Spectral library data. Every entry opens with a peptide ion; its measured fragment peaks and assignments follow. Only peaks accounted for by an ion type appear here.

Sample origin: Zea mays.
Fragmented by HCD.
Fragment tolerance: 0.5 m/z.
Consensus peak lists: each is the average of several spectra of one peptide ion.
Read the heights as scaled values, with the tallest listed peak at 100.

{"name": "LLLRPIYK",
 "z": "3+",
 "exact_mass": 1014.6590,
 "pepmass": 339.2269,
 "ions": [[135.97, 100, "imm(Y)"], [147.12, 48, "y1+"], [199.22, 41, "a2+"], [310.19, 22, "y2+"], [395.35, 12, "y6++"], [520.42, 8, "y4+"], [593.59, 34, "b5+"], [676.55, 9, "y5+"]]}
Match confidence: very high

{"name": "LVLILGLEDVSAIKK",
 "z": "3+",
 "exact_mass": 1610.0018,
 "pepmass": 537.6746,
 "ions": [[147.15, 10, "y1+"], [185.16, 100, "a2+"], [213.19, 38, "b2+"], [275.27, 10, "y2+"], [326.32, 16, "b3+"], [411.45, 6, "a4+"], [445.50, 7, "y8++"], [459.43, 7, "y4+"], [501.67, 10, "y9++"], [528.44, 5, "y5-H2O+"], [530.34, 22, "y10++"], [546.44, 17, "y5+"], [586.87, 42, "y11++"], [643.56, 12, "y12++"], [645.56, 15, "y6+"], [700.16, 21, "y13++"], [760.54, 21, "y7+"], [761.63, 4, "y7+ iso1"], [889.58, 33, "y8+"], [890.57, 7, "y8+ iso1"], [1002.68, 8, "y9+"], [1059.69, 58, "y10+"], [1060.67, 10, "y10+ iso1"], [1172.74, 48, "y11+"], [1173.82, 10, "y11+ iso1"]]}
Match confidence: very high